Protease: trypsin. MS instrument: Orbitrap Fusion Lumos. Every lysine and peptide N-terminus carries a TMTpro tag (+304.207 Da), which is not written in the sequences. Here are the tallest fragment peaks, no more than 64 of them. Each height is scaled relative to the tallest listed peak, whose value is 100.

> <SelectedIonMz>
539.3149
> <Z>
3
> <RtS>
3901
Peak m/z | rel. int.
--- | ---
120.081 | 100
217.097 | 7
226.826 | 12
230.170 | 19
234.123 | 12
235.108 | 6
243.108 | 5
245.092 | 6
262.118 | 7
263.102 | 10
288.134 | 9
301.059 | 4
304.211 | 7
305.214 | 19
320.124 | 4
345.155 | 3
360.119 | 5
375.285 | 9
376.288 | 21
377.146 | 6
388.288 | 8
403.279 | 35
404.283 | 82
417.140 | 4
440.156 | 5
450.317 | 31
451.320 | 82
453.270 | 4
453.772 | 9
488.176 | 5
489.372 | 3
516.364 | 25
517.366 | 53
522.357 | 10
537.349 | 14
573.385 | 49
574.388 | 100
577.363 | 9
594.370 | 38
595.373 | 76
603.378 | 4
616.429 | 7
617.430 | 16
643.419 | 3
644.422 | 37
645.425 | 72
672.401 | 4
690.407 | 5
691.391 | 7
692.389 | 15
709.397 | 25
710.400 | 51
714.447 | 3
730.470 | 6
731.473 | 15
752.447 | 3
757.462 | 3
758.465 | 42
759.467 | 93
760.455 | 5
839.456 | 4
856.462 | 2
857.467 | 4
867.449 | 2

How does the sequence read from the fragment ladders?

With m/z 539.3149 and charge 3+, the precursor has a neutral mass of 1614.923 Da.

y series, C-terminal end first, starting from the mass of water plus a proton (19.018):
y1 451.320: +432.302 = K(+304.21)
y3 595.373: +144.053 = perhaps G + S (order unknown)
y4 710.400: +115.027 = D
y5 857.467: +147.067 = F
Last y ion to whole peptide (MH+): 758.46 = a gap (residues unknown)

b ions in order from the N-terminus, measured from a proton (1.007):
b1 404.283: +403.276 = V with the terminal +304.21
b2 517.366: +113.083 = L/I
b3 574.388: +57.022 = G
b4 645.425: +71.037 = A
b5 759.467: +114.042 = N

These steps get as far as VLGANFD[144.053 Da]K, leaving the gaps open. Each L may be isoleucine.

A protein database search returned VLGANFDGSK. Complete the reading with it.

144.053: GS, 144.053 by calculation
Its calculated mass is 1614.923 Da, and the precursor gives 1614.923.

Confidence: 99%
Explained peaks:
y1 451.320
y3 595.373
y4 710.400
y5 857.467
b1 404.283
b2 517.366
b3 574.388
b4 645.425
b5 759.467
y3-H2O 577.363
y4-H2O 692.389
y5-H2O 839.456
a1 376.288
a2 489.372
a4 617.430
a5 731.473
int. NF-CO 234.123
int. FD-CO 235.108
int. GAN 243.108
int. NF 262.118
int. FD 263.102
int. FDG 320.124
int. NFD 377.146
imm. F 120.081
cleaved tag 305.214